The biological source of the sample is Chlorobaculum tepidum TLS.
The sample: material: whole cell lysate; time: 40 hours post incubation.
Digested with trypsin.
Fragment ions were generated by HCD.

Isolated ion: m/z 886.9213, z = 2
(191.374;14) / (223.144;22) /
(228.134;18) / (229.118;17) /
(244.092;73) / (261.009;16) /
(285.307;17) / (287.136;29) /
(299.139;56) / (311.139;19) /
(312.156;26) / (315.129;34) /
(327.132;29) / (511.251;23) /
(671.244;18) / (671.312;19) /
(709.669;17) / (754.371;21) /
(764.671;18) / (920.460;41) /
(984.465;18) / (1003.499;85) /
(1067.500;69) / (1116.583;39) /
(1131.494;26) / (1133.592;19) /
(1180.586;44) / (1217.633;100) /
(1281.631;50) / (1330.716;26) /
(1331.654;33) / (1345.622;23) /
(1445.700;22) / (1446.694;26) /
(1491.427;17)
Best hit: GADALTIM[+15.9949]TEWM[+15.9949]VFR [probable, 90%]
PTMs: oxidation on M8 and oxidation on M12
Precursor error: +0.4 ppm
Organism: Chlorobaculum tepidum
Observed mass: 1771.828 Da
Residues the ladder does not order: G1-D3, T6-I7, T9-E10, W11-R15
Labelled peaks:
(191.374;14) = none / (223.144;22) = none /
(228.134;18) = none / (229.118;17) = none /
(244.092;73) = b3 / (261.009;16) = none /
(285.307;17) = none / (287.136;29) = a4 /
(299.139;56) = none / (311.139;19) = none /
(312.156;26) = none / (315.129;34) = b4 /
(327.132;29) = none / (511.251;23) = b6-H2O /
(671.244;18) = none / (671.312;19) = none /
(709.669;17) = none / (754.371;21) = y5 /
(764.671;18) = none / (920.460;41) = y7-CH4SO /
(984.465;18) = y7 / (1003.499;85) = none /
(1067.500;69) = y8-CH4SO / (1116.583;39) = none /
(1131.494;26) = y8 / (1133.592;19) = none /
(1180.586;44) = y9-CH4SO / (1217.633;100) = none /
(1281.631;50) = y10-CH4SO / (1330.716;26) = none /
(1331.654;33) = none / (1345.622;23) = y10 /
(1445.700;22) = none / (1446.694;26) = none /
(1491.427;17) = none